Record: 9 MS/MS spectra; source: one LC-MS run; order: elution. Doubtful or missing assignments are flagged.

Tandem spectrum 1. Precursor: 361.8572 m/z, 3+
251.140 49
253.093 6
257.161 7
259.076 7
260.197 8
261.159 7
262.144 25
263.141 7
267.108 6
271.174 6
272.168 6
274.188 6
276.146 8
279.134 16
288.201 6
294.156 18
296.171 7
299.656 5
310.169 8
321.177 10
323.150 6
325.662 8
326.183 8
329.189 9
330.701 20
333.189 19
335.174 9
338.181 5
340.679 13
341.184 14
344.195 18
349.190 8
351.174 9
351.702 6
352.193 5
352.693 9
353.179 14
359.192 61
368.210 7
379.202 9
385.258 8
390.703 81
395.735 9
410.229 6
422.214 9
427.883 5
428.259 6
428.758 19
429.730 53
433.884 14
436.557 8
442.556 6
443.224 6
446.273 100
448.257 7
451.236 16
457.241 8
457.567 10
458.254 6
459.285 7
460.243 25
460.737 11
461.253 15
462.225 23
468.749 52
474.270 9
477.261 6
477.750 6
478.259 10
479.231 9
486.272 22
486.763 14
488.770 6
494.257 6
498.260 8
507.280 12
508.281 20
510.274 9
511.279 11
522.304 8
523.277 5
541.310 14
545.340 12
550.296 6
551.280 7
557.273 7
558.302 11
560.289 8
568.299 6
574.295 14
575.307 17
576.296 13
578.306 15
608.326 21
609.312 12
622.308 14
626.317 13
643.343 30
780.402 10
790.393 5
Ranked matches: {"FGVHGQVPDK": "firm"}
Peak identities: y7^2 390.703; y3 359.192; y9^2 468.749; y6 643.343; y2 262.144; int(GVH) 294.156; y3-H2O 341.184; y6-NH3 626.317; y7 780.402; int(VHGQ) 422.214; y4 458.254

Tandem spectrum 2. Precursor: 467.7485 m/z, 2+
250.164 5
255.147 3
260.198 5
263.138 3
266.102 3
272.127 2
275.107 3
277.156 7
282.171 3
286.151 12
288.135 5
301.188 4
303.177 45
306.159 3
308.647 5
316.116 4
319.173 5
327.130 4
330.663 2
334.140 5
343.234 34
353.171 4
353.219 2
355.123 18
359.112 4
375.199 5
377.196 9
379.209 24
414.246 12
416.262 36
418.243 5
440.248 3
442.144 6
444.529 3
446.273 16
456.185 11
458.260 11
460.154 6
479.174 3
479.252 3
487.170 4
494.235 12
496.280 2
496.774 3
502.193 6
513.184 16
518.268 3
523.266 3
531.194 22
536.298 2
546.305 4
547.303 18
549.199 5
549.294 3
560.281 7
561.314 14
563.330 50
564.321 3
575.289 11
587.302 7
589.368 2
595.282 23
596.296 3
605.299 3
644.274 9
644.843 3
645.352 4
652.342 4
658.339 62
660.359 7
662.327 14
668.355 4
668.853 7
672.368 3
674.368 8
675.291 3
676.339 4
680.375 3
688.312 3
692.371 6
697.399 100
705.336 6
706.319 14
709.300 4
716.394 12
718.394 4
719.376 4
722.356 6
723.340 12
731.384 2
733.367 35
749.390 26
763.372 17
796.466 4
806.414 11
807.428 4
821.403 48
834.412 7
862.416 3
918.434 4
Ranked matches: {"IYAEDPVK": "firm"}
Peak identities: y6 658.339; y7 821.403; y3 343.234; y4 458.260; b2 277.156; y5 587.302; y4-H2O 440.248

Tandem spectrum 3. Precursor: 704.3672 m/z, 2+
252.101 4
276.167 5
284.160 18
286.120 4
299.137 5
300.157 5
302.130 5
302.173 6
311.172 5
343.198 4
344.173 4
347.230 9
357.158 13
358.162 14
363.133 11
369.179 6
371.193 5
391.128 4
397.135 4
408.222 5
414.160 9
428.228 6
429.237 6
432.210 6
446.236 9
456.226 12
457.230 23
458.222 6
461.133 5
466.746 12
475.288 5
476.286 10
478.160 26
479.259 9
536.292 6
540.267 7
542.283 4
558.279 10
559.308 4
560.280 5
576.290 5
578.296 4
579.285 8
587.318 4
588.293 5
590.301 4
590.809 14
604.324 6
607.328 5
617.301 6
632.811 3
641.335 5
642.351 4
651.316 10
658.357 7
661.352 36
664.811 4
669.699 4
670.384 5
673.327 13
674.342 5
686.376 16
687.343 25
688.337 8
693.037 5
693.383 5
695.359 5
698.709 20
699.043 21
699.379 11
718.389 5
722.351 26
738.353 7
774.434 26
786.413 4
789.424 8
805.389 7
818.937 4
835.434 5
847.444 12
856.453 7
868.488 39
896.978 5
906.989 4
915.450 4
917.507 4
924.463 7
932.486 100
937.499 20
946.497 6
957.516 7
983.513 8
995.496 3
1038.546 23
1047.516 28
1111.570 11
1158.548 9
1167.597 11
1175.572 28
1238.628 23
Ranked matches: {"LLDAASVGYGAQSR": "tentative"}
Peak identities: y9 924.463; y7 738.353; b7 670.384; p-H2O^2 695.359; y10 995.496
Probable co-eluting peptide: SM[Oxidation]QDPIADM[Oxidation]LTR (2+, m/z 705.32): y2 276.167; b3 363.133; b4 478.160; y5 651.316; y6 722.351; y7 835.434; y8 932.486; y9 1047.516; y10 1175.572

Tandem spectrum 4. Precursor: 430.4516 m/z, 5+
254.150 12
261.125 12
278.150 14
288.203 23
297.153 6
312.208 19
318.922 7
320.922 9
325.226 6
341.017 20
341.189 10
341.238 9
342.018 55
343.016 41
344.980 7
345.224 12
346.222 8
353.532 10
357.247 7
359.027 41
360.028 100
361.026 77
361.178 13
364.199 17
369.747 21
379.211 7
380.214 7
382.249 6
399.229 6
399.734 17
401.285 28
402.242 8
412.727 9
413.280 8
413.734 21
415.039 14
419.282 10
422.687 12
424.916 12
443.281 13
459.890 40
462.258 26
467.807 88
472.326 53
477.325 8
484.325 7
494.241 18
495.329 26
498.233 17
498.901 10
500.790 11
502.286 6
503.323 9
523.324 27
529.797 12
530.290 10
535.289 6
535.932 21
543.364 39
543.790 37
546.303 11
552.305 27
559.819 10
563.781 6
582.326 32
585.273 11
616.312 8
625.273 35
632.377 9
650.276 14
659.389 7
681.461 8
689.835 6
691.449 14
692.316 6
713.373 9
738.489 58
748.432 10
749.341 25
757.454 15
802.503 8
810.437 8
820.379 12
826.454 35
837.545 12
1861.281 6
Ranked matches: {"LKNFSHVPYQPVGPVKLPK": "firm"}
Peak identities: y9^2 467.807; y7 738.489; b9^2 543.790; b7 826.454; y10-NH3^2 523.324; b8^2 462.258; y7^2 369.747; b7^2 413.734; y9^3 312.208; b6^2 364.199; int(PVG) 254.150; y8 837.545; y8^2 419.282; y6^2 341.238; y6 681.461; y3 357.247

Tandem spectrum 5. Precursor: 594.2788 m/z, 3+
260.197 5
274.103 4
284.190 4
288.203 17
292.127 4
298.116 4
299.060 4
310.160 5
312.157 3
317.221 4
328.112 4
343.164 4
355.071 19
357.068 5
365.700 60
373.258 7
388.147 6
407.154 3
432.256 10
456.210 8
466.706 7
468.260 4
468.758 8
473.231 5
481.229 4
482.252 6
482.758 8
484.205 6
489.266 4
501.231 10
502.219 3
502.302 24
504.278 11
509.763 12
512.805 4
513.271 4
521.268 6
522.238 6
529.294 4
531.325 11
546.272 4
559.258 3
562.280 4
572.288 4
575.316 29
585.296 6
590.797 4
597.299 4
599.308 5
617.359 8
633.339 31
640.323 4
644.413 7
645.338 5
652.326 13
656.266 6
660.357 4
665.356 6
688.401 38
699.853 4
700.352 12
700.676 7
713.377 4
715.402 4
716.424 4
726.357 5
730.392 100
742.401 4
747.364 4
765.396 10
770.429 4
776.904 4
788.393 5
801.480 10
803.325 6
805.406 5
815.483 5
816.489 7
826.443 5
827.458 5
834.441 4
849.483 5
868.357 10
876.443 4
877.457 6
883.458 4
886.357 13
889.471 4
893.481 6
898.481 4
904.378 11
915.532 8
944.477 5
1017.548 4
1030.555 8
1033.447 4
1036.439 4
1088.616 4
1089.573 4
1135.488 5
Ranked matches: {"EWDKDETFPMEVVR": "firm"}
Peak identities: y6 730.392; y6^2 365.700; y5 633.339; y4 502.302; b7-H2O 886.357; b7 904.378; y3 373.258; y7 877.457; b5-H2O 656.266; b6 803.325; y6-NH3 713.377; b8-H2O 1033.447; b2-H2O 298.116; b4 559.258
Probable co-eluting peptide: SADNLIASLER (2+, m/z 594.81): b3 274.103; b4 388.147; b5 501.231; y4 504.278; y5 575.316; y6 688.401; y8 915.532; y9 1030.555

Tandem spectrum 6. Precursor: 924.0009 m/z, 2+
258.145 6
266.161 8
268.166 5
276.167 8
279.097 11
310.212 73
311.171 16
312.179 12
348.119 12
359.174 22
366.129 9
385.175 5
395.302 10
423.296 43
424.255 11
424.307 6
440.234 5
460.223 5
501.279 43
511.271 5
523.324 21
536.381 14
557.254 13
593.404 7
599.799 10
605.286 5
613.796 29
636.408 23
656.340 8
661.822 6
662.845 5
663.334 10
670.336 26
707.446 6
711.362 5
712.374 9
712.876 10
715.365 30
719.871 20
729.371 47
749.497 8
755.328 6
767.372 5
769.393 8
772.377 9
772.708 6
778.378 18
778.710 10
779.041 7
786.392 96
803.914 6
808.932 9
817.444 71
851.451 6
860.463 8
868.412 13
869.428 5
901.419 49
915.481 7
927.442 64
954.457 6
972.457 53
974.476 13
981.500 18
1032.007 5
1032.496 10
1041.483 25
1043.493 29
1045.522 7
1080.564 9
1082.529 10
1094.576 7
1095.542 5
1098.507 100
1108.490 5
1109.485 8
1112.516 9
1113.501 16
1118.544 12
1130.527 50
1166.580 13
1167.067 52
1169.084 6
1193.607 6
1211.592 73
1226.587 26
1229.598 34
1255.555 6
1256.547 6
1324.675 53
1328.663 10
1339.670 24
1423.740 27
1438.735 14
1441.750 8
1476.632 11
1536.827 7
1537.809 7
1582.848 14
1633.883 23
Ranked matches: {"NVPIVIIGNPDGFAQHR": "firm"}
Peak identities: y10 1098.507; int(VPI) 310.212; y11 1211.592; y15^2 817.444; y8 927.442; y12 1324.675; int(PIVI) 423.296; y6 715.365; y13 1423.740; y9 1041.483; y15 1633.883; b6 636.408; b5 523.324; b3 311.171; int(PIVII) 536.381; y2 312.179; b4 424.255; y13^2 M+1 712.876; y15-NH3^2 808.932; y13^2 712.374; b7 749.497; y14 1536.827; p-NH3^2 915.481; int(PIVIIG) 593.404; y3 440.234; y4 511.271; y12^2 662.845

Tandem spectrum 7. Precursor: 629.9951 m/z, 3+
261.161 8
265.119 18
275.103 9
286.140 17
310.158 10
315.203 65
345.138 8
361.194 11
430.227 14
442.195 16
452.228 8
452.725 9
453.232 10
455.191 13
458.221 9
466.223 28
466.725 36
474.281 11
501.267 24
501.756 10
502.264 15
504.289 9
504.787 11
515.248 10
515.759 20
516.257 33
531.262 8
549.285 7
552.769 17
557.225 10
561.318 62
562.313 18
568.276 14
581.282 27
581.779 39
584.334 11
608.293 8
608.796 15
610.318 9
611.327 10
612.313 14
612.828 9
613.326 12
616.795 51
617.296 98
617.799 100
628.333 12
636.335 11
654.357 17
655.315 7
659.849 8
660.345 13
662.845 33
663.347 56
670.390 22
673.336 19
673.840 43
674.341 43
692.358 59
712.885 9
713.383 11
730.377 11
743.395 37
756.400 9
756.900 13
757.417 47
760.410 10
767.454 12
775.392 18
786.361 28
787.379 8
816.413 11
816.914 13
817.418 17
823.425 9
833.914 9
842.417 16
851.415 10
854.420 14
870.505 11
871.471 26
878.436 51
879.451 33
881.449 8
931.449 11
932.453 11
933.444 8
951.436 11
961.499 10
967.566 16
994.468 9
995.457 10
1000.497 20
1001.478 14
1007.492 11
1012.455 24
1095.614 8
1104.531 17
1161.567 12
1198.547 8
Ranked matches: {"ITQDGIFLEQLEADPAK": "good"}
Peak identities: y3 315.203; y7 743.395; y5 501.267; y9 1000.497; b7 775.392; y8-NH3 854.420; y4 430.227; b6 628.333; b5 515.248; b6-H2O 610.318; b4 458.221
Probable co-eluting peptide: TKDPTQDPEWMSLWR (3+, m/z 630.63): y3 474.281; y4 561.318; y5 692.358; b7 786.361; y6 878.436; b9 1012.455; y8 1104.531; b10 1198.547

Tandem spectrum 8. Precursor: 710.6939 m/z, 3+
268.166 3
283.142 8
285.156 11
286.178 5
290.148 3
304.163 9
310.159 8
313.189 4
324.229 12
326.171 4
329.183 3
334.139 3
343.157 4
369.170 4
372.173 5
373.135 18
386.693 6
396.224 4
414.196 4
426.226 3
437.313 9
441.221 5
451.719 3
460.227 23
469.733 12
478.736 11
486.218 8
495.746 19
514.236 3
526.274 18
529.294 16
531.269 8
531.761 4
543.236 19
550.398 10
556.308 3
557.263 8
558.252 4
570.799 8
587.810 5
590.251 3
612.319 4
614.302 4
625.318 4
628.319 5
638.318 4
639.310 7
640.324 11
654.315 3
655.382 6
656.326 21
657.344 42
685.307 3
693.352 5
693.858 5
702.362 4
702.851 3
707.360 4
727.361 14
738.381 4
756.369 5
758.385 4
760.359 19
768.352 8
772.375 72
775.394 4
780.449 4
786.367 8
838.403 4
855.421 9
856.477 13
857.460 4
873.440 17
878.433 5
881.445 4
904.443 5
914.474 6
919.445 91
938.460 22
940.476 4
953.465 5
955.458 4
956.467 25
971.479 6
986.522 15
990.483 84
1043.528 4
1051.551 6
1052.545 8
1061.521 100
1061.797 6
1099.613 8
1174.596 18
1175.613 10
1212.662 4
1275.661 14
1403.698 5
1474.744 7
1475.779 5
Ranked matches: {"GERIEARWAAALSATEDAGR": "tentative"}
Peak identities: y11 1061.521; y9 919.445; y10 990.483; y9^2 460.227; y10^2 495.746; int(EDAG) 373.135; b9-H2O^2 526.274; y11^2 531.269; b10^2 570.799; y14 1474.744; b6-NH3 639.310; b9-H2O 1051.551

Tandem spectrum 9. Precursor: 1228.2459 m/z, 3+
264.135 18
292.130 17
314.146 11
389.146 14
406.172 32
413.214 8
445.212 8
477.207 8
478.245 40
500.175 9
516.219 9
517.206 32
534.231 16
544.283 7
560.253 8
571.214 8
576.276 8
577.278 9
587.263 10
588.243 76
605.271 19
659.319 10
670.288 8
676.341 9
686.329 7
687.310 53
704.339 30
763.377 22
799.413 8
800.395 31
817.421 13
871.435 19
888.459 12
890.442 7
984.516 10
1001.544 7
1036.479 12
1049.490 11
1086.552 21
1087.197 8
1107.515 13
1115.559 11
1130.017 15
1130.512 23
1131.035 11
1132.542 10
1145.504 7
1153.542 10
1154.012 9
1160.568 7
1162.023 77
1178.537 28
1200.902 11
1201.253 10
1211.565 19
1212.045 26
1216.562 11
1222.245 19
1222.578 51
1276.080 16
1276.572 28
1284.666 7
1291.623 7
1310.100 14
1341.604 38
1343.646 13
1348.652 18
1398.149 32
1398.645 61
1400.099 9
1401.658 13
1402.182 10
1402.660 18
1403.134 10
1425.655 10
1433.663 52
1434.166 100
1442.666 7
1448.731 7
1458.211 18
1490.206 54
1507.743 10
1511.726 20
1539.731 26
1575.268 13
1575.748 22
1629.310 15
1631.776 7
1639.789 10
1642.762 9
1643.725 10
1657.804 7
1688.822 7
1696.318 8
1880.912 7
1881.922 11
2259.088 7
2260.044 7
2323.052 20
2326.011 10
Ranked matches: {"QYNQAVIALMEVPESETHMYGIAAGTDLGDGVM[Oxidation]R": "firm"}
Peak identities: y27^2 M+1 1434.166; y22^2 1162.023; b5-NH3 588.243; y26^2 M+1 1398.645; y28^2 1490.206; b6-NH3 687.310; y27^2 1433.663; p-NH3^3 1222.578; y4 478.245; y25^2 1341.604; b4-NH3 517.206; y26^2 1398.149; b3 406.172; b7-NH3 800.395; b6 704.339; y24^2 M+1 1276.572; y12 1178.537; y29^2 1539.731; y7 763.377; y22 2323.052; y15 1511.726; b5 605.271; p-H2O^3 1222.245; b8-NH3 871.435; y23^2 1211.565; y28-CH4SO^2 1458.211; a2 264.135; y14 1348.652; b2 292.130; b4 534.231; y24^2 1276.080; b3-NH3 389.146; y27-CH4SO^2 1401.658; y11 1107.515; y30^2 1575.268; b7 817.421; b8 888.459; y10 1036.479; b10-NH3 1115.559; int(NQA) 314.146; y29-CH4SO^2 1507.743; b5-H2O 587.263; b9-NH3 984.516; b4-H2O 516.219; y16 1642.762; a5 577.278; a6 676.341; int(NQAV) 413.214; int(ALME) 445.212; b7-H2O 799.413; y32^2 1696.318; b31^2 1631.776; b9 1001.544; y14-CH4SO 1284.666; b6-H2O 686.329; y13 1291.623

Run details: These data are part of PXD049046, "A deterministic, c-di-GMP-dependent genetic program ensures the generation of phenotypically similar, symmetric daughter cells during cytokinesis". In terms of species, the sample is from Myxococcus xanthus. Enzyme used for proteolysis: trypsin. Fragmentation by HCD; spectra measured on Orbitrap Exploris 480.